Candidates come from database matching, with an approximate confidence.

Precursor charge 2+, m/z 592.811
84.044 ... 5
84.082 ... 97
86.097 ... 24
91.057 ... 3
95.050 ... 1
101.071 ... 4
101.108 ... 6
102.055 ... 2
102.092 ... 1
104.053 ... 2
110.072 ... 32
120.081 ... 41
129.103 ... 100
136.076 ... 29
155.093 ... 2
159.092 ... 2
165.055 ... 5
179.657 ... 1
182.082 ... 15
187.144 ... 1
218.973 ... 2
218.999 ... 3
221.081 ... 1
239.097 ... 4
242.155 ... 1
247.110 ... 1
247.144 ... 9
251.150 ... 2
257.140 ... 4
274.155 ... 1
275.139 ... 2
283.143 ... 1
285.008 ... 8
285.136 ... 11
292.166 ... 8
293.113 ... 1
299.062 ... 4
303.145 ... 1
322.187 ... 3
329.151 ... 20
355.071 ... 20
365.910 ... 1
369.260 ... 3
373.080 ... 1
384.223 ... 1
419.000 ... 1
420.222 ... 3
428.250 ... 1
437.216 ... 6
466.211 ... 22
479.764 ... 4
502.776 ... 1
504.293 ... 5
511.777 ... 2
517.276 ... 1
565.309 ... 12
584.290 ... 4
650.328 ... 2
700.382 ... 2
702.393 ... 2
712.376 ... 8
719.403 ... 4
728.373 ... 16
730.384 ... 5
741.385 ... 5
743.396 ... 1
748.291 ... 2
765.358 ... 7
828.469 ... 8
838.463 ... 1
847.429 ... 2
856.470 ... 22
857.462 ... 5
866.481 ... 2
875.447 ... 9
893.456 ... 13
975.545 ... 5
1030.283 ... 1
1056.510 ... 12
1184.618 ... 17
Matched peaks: 182.082 -> y(1) +Y, 329.151 -> y(2) +F, 466.211 -> y(3) +H, 650.328 -> y(5) +AI, 765.358 -> y(6) +D, 893.456 -> y(7) +K, 1056.510 -> y(8) +Y, 292.166 -> b(2) +KY, 719.403 -> b(6), 856.470 -> b(7) +H, 875.447 -> y(7)-H2O, 274.155 -> b(2)-H2O, 275.139 -> b(2)-NH3, 517.276 -> b(4)-H2O, 702.393 -> b(6)-NH3, 838.463 -> b(7)-H2O, 420.222 -> b(7)-NH3++, 101.108 -> a(1), 828.469 -> a(7), 584.290 -> precursor-NH3++, 1184.618 -> precursor, 251.150 -> internal IH, 257.140 -> internal HF-CO, 285.136 -> internal HF, 322.187 -> internal AIH, 428.250 -> internal KDAI, 437.216 -> internal DAIH, 84.082 -> immonium K-NH3, 86.097 -> immonium L/I, 110.072 -> immonium H, 120.081 -> immonium F, 136.076 -> immonium Y
Sequences that fit:
  KYKDAIHFY (confidence 99%)
Modifications: none; Bonds covered: 7 of 8; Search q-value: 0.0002; Source protein: Stress-induced-phosphoprotein 1 (STIP1, P31948); Position in protein: 315-323; Protein's organism: Homo sapiens; Measured neutral mass: 1183.607 Da

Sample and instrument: The sample was prepared from Homo sapiens. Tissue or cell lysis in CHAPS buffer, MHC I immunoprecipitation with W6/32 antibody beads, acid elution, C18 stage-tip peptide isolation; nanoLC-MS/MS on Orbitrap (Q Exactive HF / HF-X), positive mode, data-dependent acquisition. Sample conditions: extract: MHC class I immunoprecipitated peptides. Proteolytic digestion was not part of the sample preparation.